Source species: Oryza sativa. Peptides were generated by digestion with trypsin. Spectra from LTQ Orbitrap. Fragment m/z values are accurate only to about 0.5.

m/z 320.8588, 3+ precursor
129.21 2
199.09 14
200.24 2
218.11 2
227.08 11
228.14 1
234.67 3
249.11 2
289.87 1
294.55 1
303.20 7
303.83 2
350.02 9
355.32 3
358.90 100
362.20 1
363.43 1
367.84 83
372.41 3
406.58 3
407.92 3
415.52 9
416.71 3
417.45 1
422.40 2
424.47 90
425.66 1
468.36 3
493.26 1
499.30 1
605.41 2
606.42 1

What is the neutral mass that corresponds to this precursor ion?
959.555 Da, from (m/z − 1.00728) × 3.

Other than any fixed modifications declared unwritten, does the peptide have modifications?
No reportable modification.

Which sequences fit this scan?
LLEHLHAK [0.99]

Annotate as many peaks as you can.
y3 at 355.32 | y4 at 468.36 | y4^2 at 234.67 | y5^2 at 303.20 | y6^2 at 367.84 | y7^2 at 424.47 | b2 at 227.08 | b6^2 at 372.41 | b7^2 at 407.92 | y6-H2O^2 at 358.90 | y7-H2O^2 at 415.52 | a2 at 199.09

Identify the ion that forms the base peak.
m/z 358.90 is identified as y6-H2O^2, representing the last 6 residues (EHLHAK), charge 2+ after loss of water.

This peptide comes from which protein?
Eukaryotic translation initiation factor isoform 4G-1 (Os04g0499300, Q84PB3), residues 686 to 693 (other genes whose proteins hold it: 2).